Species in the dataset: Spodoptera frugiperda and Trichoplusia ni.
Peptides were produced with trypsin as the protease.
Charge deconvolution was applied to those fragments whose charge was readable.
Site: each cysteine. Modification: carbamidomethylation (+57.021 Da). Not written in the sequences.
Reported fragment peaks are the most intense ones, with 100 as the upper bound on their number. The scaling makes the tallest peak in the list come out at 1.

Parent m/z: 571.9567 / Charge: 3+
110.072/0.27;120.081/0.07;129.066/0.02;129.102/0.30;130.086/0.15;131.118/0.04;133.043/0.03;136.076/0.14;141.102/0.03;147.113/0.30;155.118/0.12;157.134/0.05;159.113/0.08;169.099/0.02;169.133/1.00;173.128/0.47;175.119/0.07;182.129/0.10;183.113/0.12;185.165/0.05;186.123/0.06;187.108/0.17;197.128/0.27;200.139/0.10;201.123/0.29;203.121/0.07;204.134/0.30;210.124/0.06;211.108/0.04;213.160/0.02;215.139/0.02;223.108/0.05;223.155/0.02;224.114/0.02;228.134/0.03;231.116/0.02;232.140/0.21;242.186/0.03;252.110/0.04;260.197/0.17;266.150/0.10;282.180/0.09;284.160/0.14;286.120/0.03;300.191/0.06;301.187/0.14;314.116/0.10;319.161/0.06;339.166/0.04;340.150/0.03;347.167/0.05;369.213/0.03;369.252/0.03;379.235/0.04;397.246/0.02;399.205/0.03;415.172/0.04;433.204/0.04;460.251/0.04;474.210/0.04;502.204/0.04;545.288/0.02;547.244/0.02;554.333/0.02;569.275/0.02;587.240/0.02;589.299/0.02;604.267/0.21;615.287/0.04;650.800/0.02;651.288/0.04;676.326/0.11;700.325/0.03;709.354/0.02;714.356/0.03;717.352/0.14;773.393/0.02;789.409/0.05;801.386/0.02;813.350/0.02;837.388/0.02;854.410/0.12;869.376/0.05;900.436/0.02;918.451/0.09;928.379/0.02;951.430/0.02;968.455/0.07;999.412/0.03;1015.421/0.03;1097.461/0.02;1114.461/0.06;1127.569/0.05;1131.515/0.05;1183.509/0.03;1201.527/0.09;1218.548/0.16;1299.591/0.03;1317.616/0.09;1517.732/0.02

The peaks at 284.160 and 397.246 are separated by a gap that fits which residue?
The gap comes to 113.086. The residue that fits is leucine or isoleucine (L/I), residue mass 113.084.

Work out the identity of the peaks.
{"110.072": "Imm-H", "129.102": "y1-H2O", "130.086": "y1-NH3", "136.076": "Imm-Y", "147.113": "y1", "169.133": "a2", "173.128": "SI-CO internal", "183.113": "SI-H2O internal", "185.165": "IV-CO internal", "186.123": "y2-H2O", "187.108": "y2-NH3", "197.128": "b2", "201.123": "SI internal", "204.134": "y2", "213.160": "IV internal", "224.114": "NH-CO internal", "252.110": "NH internal", "266.150": "b3-H2O", "282.180": "VSI-H2O internal", "284.160": "b3", "300.191": "VSI internal", "319.161": "y3", "369.252": "a4", "379.235": "b4-H2O", "397.246": "b4", "415.172": "YNH internal", "433.204": "y4", "502.204": "SYNH internal", "547.244": "y5", "587.240": "y6-NH3", "604.267": "y6", "650.800": "y12-NH3++", "700.325": "y7-NH3", "717.352": "y7", "837.388": "y8-NH3", "854.410": "y8", "951.430": "y9-NH3", "968.455": "y9", "1131.515": "y10", "1201.527": "y11-NH3", "1218.548": "y11", "1317.616": "y12", "1517.732": "y14"}

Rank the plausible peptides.
1. PVSIVSYNHLGNNDGK, high, 99%

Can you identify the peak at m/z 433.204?
Peak at m/z 433.204, assigned y4: the last 4 residues (NDGK), charge 1+.

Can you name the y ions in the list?
y1, y2, y3, y4, y5, y6, y7, y8, y9, y10, y11, y12 and y14.

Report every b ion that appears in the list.
b2, b3 and b4.